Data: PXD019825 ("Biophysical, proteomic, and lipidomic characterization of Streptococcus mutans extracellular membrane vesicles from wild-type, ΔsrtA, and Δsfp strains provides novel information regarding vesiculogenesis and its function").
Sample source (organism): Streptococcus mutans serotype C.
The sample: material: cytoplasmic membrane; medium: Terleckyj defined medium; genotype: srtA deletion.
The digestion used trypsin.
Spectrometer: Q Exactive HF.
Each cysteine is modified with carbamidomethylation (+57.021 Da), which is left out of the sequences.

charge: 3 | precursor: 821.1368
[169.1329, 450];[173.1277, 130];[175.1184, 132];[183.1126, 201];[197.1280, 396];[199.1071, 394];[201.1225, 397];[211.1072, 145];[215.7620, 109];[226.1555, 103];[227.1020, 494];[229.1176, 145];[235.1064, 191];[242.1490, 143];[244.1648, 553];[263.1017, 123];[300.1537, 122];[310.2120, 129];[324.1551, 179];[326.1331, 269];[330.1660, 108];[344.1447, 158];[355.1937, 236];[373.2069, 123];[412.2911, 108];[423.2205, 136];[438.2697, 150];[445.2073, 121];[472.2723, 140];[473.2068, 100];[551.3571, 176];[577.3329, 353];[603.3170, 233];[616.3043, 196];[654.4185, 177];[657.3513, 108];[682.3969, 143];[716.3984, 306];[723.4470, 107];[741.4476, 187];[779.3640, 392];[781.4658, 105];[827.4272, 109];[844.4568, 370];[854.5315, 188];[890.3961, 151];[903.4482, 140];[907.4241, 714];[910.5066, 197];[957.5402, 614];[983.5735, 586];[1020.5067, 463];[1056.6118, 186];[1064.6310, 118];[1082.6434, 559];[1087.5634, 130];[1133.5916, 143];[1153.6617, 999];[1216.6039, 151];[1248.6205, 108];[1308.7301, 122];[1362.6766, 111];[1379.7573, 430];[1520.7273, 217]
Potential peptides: {"AKVILESIEVPEPVIQLMVEPK": "high"}
Modifications: none
Calculated mass: 2460.3913 Da
Precursor mass error: -1.1 ppm
Intensity explained: 69%
Cleavages seen: 15 of 21
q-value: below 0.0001
Source protein: Elongation factor G (fusA, Q8DVV4)
Residues: 393-414
Species: Streptococcus mutans
Precursor neutral mass: 2460.389 Da
Residues the ladder does not order: A1-I4, L5-E6, P11-E12, P21-K22
Annotated peaks:
[169.1329, 450] int VP-CO;[173.1277, 130] int SI-CO;[175.1184, 132] unknown;[183.1126, 201] b(2)-NH3;[197.1280, 396] int VP;[199.1071, 394] int PE-CO;[201.1225, 397] int SI;[211.1072, 145] int EV-H2O;[215.7620, 109] unknown;[226.1555, 103] y(2)-H2O;[227.1020, 494] int PE;[229.1176, 145] int EV;[235.1064, 191] unknown;[242.1490, 143] int IQ;[244.1648, 553] y(2);[263.1017, 123] unknown;[300.1537, 122] unknown;[310.2120, 129] int PVI;[324.1551, 179] int PEP;[326.1331, 269] unknown;[330.1660, 108] int LES;[344.1447, 158] unknown;[355.1937, 236] y(3)-H2O;[373.2069, 123] y(3);[412.2911, 108] b(4);[423.2205, 136] int VPEP;[438.2697, 150] int PVIQ;[445.2073, 121] unknown;[472.2723, 140] y(4);[473.2068, 100] unknown;[551.3571, 176] int PVIQL;[577.3329, 353] y(10)(2+);[603.3170, 233] y(5);[616.3043, 196] unknown;[654.4185, 177] b(6);[657.3513, 108] unknown;[682.3969, 143] int PVIQLM;[716.3984, 306] y(6);[723.4470, 107] unknown;[741.4476, 187] b(7);[779.3640, 392] unknown;[781.4658, 105] unknown;[827.4272, 109] y(7)-NH3;[844.4568, 370] y(7);[854.5315, 188] b(8);[890.3961, 151] unknown;[903.4482, 140] unknown;[907.4241, 714] unknown;[910.5066, 197] unknown;[957.5402, 614] y(8);[983.5735, 586] b(9);[1020.5067, 463] unknown;[1056.6118, 186] y(9);[1064.6310, 118] b(10)-H2O;[1082.6434, 559] b(10);[1087.5634, 130] unknown;[1133.5916, 143] unknown;[1153.6617, 999] y(10);[1216.6039, 151] unknown;[1248.6205, 108] unknown;[1308.7301, 122] b(12);[1362.6766, 111] unknown;[1379.7573, 430] y(12);[1520.7273, 217] unknown